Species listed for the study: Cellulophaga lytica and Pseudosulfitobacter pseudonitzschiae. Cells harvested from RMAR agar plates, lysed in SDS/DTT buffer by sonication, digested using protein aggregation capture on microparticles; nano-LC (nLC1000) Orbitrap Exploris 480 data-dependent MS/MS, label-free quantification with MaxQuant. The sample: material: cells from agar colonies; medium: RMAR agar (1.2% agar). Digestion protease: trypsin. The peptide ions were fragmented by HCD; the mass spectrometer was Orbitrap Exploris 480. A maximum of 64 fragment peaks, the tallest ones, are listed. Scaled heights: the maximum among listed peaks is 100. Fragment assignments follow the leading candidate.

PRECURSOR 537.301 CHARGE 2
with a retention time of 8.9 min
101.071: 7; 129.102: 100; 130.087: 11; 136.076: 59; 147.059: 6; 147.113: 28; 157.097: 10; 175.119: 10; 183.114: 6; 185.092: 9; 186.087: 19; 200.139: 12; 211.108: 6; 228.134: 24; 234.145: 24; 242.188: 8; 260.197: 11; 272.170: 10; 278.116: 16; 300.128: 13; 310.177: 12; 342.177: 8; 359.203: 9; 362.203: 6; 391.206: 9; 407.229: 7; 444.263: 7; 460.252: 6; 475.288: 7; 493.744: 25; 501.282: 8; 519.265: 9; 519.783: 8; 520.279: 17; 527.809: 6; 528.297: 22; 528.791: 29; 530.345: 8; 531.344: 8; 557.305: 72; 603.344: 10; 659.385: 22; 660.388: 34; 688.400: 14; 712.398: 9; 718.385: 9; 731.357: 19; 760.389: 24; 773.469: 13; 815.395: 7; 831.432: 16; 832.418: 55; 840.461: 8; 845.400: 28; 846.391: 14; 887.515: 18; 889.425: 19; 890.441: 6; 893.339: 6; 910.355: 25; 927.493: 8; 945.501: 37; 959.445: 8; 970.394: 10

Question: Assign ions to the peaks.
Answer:
147.11	y1 +K
234.15	y2 +S
362.20	y3 +Q
475.29	y4 +L
603.34	y5 +Q
718.39	y6 +D
832.42	y7 +N
945.50	y8 +L
242.19	b2 +KL
712.40	b6
840.46	b7 +Q
927.49	b8 +S
129.10	y1-H2O
130.09	y1-NH3
815.40	y7-NH3
528.30	prec-H2O²⁺
528.79	prec-NH3²⁺
101.07	Q immonium

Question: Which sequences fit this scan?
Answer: KLNDQLQSK (99%)

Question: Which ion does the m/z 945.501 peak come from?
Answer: That's y8 at m/z 945.501, in other words the last 8 residues (LNDQLQSK), charge 1+.

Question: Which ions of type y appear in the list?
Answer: y1, y2, y3, y4, y5, y6, y7 and y8.